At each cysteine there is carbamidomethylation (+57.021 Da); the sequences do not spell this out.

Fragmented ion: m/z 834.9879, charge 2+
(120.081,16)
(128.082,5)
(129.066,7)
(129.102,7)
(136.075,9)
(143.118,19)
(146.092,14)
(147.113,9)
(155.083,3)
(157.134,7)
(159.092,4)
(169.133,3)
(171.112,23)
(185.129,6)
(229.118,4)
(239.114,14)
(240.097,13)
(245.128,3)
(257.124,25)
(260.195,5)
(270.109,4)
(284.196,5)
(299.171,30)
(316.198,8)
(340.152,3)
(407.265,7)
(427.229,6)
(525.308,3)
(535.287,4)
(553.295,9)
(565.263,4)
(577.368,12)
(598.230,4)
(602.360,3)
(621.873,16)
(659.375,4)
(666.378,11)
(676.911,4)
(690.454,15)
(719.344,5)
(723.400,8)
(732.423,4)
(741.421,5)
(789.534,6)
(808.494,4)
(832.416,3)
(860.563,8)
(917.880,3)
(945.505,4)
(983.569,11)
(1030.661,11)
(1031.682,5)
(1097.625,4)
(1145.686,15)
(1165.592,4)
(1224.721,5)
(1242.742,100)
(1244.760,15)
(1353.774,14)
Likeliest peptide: AVQQPDGLAVLGIFLK - 99%
Modified residues: none; Theoretical neutral mass: 1667.9610 Da; Matched intensity: 65%; Backbone bonds with an ion: 11 of 15; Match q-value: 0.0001; Protein match: Carbonic anhydrase 2 (CA2, P00918); Location: 133-148; Taxon: Homo sapiens; Order not fixed by the main ion series: A1-V2, G7-L8, A9-V10, G12-I13
Fragment assignments: 120.081 -> Imm-F | 129.102 -> y1-H2O | 143.118 -> a2 | 147.113 -> y1 | 157.134 -> LA-CO internal | 171.112 -> b2 | 185.129 -> LA internal | 257.124 -> QQ internal | 260.195 -> y2 | 270.109 -> PDG internal | 284.196 -> LAV internal | 299.171 -> b3 | 407.265 -> y3 | 427.229 -> b4 | 553.295 -> PDGLAV internal | 577.368 -> y5 | 621.873 -> y12++ | 690.454 -> y6 | 741.421 -> y14-NH3++ | 860.563 -> y8 | 1030.661 -> y10 | 1145.686 -> y11 | 1224.721 -> y12-H2O | 1242.742 -> y12 | 1353.774 -> y13-NH3

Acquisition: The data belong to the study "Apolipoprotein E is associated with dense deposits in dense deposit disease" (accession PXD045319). The sample under study is from Homo sapiens. Sample conditions: material: laser-microdissected glomeruli (FFPE kidney biopsy). Peptides were generated by digestion with trypsin.